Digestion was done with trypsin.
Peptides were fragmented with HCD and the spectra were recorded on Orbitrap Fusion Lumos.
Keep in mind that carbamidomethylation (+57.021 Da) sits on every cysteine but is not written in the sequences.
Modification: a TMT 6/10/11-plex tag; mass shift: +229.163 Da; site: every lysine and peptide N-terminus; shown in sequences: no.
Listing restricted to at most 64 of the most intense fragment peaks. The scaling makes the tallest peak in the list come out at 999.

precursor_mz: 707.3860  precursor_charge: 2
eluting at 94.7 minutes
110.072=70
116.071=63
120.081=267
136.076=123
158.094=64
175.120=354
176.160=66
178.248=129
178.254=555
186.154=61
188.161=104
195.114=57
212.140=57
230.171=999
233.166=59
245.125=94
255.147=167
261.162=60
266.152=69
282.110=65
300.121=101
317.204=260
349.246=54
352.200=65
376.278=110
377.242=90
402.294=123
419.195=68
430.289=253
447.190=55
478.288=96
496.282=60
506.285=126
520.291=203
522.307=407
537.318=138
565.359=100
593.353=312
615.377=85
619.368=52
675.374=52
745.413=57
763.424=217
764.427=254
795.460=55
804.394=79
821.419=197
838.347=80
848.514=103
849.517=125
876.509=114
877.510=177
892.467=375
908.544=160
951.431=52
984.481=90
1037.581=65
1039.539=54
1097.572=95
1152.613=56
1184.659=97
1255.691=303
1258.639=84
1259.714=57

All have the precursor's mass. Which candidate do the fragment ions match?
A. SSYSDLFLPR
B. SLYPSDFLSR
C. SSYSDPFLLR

Choice B (SLYPSDFLSR). How many b and y ions match? 3 for A, 11 for B and 3 for C.

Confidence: 99%
Peak labels: {"F immonium": 120.081, "Y immonium": 136.076, "y1-NH3": 158.094, "y1": 175.120, "cleaved tag": 230.171, "y2-NH3": 245.125, "PSD-H2O internal": 282.110, "PSD internal": 300.121, "b1": 317.204, "a2": 402.294, "b2": 430.289, "PSDF internal": 447.190, "y4": 522.307, "a3": 565.359, "b3": 593.353, "y7-NH3": 804.394, "y7": 821.419, "b6": 892.467, "y8": 984.481, "b7": 1039.539, "y9": 1097.572, "b8": 1152.613}